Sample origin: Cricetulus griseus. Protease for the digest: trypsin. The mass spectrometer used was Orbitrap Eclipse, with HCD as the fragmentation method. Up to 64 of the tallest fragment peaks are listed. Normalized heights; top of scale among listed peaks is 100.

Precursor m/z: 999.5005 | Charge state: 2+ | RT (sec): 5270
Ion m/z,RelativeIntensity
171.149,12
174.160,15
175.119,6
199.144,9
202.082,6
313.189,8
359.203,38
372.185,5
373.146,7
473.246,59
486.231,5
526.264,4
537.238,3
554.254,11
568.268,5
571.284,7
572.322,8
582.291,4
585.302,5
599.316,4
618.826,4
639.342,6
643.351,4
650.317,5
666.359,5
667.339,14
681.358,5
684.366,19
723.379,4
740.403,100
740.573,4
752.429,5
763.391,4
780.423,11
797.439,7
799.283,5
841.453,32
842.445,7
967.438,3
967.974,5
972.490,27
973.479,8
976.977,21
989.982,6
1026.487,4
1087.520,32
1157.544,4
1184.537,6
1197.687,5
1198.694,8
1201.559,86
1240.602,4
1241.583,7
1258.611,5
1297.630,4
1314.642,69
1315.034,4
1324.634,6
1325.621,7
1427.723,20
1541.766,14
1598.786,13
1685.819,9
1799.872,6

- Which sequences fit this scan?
  VVNSGNLLNDMTPAVNPSR, 99%

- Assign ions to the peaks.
  a2+ 171.149, y1+ 175.119, b2+ 199.144, int. NS 202.082, b3+ 313.189, y3+ 359.203, int. SGNL 372.185, int. NSGN 373.146, y4+ 473.246, b6-NH3+ 554.254, b6+ 571.284, y5+ 572.322, y6+ 643.351, b7-H2O+ 666.359, b7-NH3+ 667.339, b7+ 684.366, y7-NH3+ 723.379, y7+ 740.403, b8-NH3+ 780.423, b8+ 797.439, y8+ 841.453, y9+ 972.490, y10+ 1087.520, b11+ 1157.544, y11-NH3+ 1184.537, y11+ 1201.559, b12-H2O+ 1240.602, b12-NH3+ 1241.583, b12+ 1258.611, y12-NH3+ 1297.630, y12+ 1314.642, y13+ 1427.723, y14+ 1541.766, y15+ 1598.786, y16+ 1685.819, y17+ 1799.872

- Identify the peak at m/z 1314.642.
  Peak m/z 1314.642 -> y12+: the last 12 residues (LNDMTPAVNPSR), charge 1+.

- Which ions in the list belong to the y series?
  y1, y3, y4, y5, y6, y7, y8, y9, y10, y11, y12, y13, y14, y15, y16 and y17.

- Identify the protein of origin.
  Calnexin (H671_7g18220, A0A061I3K8), residues 257 to 275; it is shared, with other genes numbering 1.

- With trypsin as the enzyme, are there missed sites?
  No missed sites.